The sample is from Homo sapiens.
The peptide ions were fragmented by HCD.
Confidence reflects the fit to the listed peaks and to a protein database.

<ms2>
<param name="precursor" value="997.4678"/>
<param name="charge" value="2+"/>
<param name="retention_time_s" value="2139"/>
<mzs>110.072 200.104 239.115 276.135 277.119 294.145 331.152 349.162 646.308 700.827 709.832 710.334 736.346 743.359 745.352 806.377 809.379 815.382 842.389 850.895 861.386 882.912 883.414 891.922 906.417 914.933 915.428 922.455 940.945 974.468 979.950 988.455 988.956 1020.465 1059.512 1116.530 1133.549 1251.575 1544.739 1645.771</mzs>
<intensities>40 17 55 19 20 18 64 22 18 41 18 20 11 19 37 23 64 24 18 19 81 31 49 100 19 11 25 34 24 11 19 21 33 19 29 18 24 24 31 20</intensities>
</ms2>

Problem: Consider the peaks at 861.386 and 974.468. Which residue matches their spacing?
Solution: The interval measures 113.082 and matches leucine or isoleucine (L/I), residue mass 113.084.

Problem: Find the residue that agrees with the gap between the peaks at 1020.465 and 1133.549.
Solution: The spacing of 113.084 matches leucine or isoleucine (L/I), whose residue mass is 113.084.

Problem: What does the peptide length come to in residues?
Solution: Length: 18 residues.

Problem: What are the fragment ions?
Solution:
mz,ion
294.145,y(2)
861.386,y(8)
974.468,y(9)
1251.575,y(11)
1645.771,y(15)
891.922,y(16) 2+
349.162,b(3)
743.359,b(7)
1020.465,b(9)
1133.549,b(10)
815.382,b(15) 2+
850.895,b(16) 2+
914.933,b(17) 2+
276.135,y(2)-H2O
277.119,y(2)-NH3
882.912,y(16)-H2O 2+
883.414,y(16)-NH3 2+
331.152,b(3)-H2O
1116.530,b(10)-NH3
806.377,b(15)-H2O 2+
842.389,b(16)-NH3 2+
906.417,b(17)-NH3 2+
988.455,prec-H2O 2+
988.956,prec-NH3 2+
200.104,int(QA)
239.115,int(HT)
110.072,imm H

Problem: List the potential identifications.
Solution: NPHTGHVNYIHGSSQAQF 0.99

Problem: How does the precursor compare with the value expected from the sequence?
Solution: Calculation gives m/z 997.4668, hence an error of +1.0 ppm.